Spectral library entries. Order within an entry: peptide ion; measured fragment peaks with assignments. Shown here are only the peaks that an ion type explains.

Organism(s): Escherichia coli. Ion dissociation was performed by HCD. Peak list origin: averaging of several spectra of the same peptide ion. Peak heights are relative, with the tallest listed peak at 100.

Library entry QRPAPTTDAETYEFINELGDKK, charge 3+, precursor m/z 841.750
102.055 18 imm E
120.081 28 imm F
129.102 43 y1-H2O
130.086 12 y1-NH3
136.076 100 imm Y
147.113 23 y1
201.087 10 AE internal
237.123 19 TY-CO internal
265.118 18 TY internal
268.140 18 b2-NH3
275.208 36 y2
285.166 30 b2
293.112 16 YE internal
425.212 15 b8-H2O++
434.219 39 b8++
447.256 29 y4
453.257 27 b4
469.738 26 b9++
532.289 14 y9++
534.260 26 b10++
560.341 24 y5
575.778 37 b11-H2O++
584.783 27 b11++
651.358 13 b6
657.311 16 b12-H2O++
666.316 10 b12++
678.339 16 y11++
689.384 13 y6
721.832 10 b13-H2O++
728.869 11 y12++
729.377 14 y12++ M+1
730.836 25 b13++
752.405 12 b7
786.398 9 y7-NH3
803.426 63 y7
835.748 13 prec-H2O+++
867.429 50 b8
916.510 46 y8
921.441 15 b9-NH3
938.469 29 b9
1050.489 10 b10-NH3
1063.580 64 y9
1067.510 43 b10
1150.548 20 b11-H2O
1168.560 26 b11
1174.612 11 y10-H2O
1192.622 50 y10
1355.680 34 y11
1456.723 22 y12
1460.664 12 b13
Conf.: firm, 99%

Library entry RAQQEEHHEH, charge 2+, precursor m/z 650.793
110.072 100 imm H
112.087 4 imm R-NH3
156.077 60 y1
211.120 3 b2-NH3
247.131 3 HH-CO internal
275.126 5 HH internal
285.120 20 y2
387.147 3 QEE internal
422.178 12 y3
440.208 9 b7++
484.264 3 b4
508.737 8 b8++
573.256 7 b9++
585.311 6 a5
596.281 4 b5-NH3
613.306 10 b5
714.352 15 a6
725.322 8 b6-NH3
742.347 36 b6
851.412 29 a7
861.399 3 b7-H2O
862.383 10 b7-NH3
879.407 59 b7
988.470 14 a8
999.445 3 b8-NH3
1016.466 9 b8
1117.515 10 a9
1145.510 6 b9
Conf.: firm, 99%